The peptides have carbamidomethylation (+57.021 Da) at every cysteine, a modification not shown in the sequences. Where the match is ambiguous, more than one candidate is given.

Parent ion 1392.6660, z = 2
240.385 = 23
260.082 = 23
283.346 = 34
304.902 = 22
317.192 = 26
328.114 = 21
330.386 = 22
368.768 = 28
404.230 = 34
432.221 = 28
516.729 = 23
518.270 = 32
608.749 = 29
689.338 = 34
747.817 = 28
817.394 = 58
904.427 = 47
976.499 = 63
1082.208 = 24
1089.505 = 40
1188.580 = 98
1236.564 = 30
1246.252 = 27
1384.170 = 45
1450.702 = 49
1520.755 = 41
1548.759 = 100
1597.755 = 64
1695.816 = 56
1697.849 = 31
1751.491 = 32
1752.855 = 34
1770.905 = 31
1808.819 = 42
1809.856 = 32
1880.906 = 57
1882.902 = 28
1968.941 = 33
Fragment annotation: [(404.230, "y3 +WAK"), (518.270, "y4 +N"), (689.338, "y6 +GN"), (817.394, "y8 +GA"), (904.427, "y9 +S"), (1089.505, "y11 +GQ"), (1236.564, "y12 +F"), (1808.819, "y17"), (976.499, "b9"), (1188.580, "b11 +PD"), (1548.759, "b14 +NFV"), (1695.816, "b15 +F"), (1752.855, "b16 +G"), (1880.906, "b17 +Q"), (1520.755, "a14"), (1384.170, "precursor-NH3^2"), (432.221, "FGQV internal")]
Interpretation: SGPFGQVFRPDNFVFGQSGAGNNWAK
ID confidence: good
Molecular formula: C127H178N36O36
Calculated mass: 2783.3204 Da
Matched intensity: 57%
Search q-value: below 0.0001
Taxon: Dicentrarchus labrax
Neutral mass: 2783.317 Da

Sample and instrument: The sample under study is from Dicentrarchus labrax. Liver protein extracted in urea/thiourea/CHAPS, 2-D cleanup, SP3 preparation, Trypsin/LysC digestion; nanoLC on 50 cm C18 EASY-Spray column coupled to Q Exactive, positive DDA top-10 HCD; TOP3 precursor-intensity label-free quantification. Conditions of this sample: material: liver; time: 85 days of feeding. Peptides were produced with trypsin as the protease. Measurements were performed with Q Exactive as the instrument.